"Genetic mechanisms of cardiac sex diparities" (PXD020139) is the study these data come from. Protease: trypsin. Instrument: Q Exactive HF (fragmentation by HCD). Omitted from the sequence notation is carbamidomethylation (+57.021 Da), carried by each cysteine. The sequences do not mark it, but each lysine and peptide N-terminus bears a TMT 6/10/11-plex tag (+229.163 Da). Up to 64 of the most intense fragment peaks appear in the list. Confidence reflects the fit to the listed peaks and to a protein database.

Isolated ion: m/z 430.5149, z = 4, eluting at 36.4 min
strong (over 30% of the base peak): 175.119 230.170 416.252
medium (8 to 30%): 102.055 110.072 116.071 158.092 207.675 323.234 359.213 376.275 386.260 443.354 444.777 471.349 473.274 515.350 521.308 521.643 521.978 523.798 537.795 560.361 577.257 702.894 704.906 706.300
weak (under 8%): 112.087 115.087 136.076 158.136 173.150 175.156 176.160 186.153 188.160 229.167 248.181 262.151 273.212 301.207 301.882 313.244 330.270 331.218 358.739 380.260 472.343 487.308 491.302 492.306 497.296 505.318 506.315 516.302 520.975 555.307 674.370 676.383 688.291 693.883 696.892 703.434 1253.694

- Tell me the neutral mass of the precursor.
  The expression (m/z − 1.00728) × 4 evaluates to 1718.030 Da.

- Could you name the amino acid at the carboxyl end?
  That is arginine (R).

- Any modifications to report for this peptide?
  None to report.

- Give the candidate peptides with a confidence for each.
  EKDNEIKR (confidence 99%)

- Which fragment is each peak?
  {"230.170": "cleaved tag", "175.119": "y_1", "416.252": "b_3++", "444.777": "y_5++", "473.274": "b_4++", "537.795": "b_5++", "515.350": "y_2-NH3", "323.234": "y_3++", "102.055": "E immonium", "158.092": "y_1-NH3", "359.213": "b_1", "112.087": "R-NH3 immonium", "331.218": "a_1", "358.739": "b_2++"}

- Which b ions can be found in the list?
  b1, b2, b3, b4 and b5.